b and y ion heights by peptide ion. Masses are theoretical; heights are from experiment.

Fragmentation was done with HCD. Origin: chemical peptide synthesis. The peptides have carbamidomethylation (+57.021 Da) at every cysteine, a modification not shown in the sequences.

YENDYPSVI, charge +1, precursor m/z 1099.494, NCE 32
231.170 22 y2
293.113 46 b2
318.202 7 y3
407.156 14 b3
415.255 100 y4
522.183 67 b4
578.318 12 y5
685.246 12 b5

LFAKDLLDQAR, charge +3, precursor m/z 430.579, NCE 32
175.119 21 y1
245.124 2 y4(2+)
246.156 16 y2
261.160 13 b2
332.197 2 b3
374.215 65 y3
458.761 1 b8(2+)
460.292 1 b4
479.769 37 y8(2+)
489.242 100 y4
515.288 20 y9(2+)
558.308 2 b10(2+)
575.319 16 b5
588.822 19 y10(2+)
602.326 46 y5
688.403 17 b6
715.410 44 y6
830.437 98 y7
958.532 14 y8
1029.569 3 y9

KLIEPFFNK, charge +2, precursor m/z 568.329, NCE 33
147.113 54 y1
261.156 24 y2
408.224 13 y3
652.345 100 y5
728.434 17 b6
781.388 13 y6
875.503 14 b7
894.472 47 y7
1007.556 35 y8

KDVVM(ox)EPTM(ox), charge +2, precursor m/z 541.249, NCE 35
166.053 100 y1
244.129 15 b2
267.101 36 y2
295.154 2 b5(2+)
343.198 19 b3
359.676 2 b6(2+)
364.154 62 y3
408.202 1 b7(2+)
442.266 15 b4
458.726 1 b8(2+)
493.196 4 y4
589.301 6 b5
640.232 3 y5
718.344 16 b6
739.300 1 y6
815.397 2 b7
916.444 6 b8